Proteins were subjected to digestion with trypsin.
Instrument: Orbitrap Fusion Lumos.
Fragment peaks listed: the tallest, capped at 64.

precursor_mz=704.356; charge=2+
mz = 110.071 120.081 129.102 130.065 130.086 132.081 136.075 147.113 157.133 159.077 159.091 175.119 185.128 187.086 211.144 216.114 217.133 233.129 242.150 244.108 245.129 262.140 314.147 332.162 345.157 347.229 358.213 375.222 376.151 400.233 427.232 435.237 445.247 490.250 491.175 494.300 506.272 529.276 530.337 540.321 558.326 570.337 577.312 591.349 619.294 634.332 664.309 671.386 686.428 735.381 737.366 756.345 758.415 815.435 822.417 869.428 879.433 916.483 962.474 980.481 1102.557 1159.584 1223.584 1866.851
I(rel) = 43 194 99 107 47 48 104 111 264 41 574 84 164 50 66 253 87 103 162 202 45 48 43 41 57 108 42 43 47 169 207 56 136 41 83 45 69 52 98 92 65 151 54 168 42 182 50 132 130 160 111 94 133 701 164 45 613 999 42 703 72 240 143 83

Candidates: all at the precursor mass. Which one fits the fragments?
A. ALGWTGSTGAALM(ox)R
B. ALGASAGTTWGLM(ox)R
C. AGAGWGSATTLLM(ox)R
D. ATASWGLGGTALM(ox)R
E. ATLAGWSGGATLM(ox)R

Answer: A (ALGWTGSTGAALM(ox)R).

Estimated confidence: 99%
Identified fragments:
ion	m/z
y1	175.119
y3	435.237
y4	506.272
y5	577.312
y6	634.332
y7	735.381
y8	822.417
y9	879.433
y10	980.481
y12	1223.584
b2	185.128
b3	242.150
b5	529.276
y6-CH4SO	570.337
y7-CH4SO	671.386
y8-CH4SO	758.415
y9-CH4SO	815.435
y10-CH4SO	916.483
y10-H2O	962.474
y11-CH4SO	1102.557
y12-CH4SO	1159.584
a2	157.133
internal ALM(ox)	332.162
internal GWT	345.157
immonium W	159.091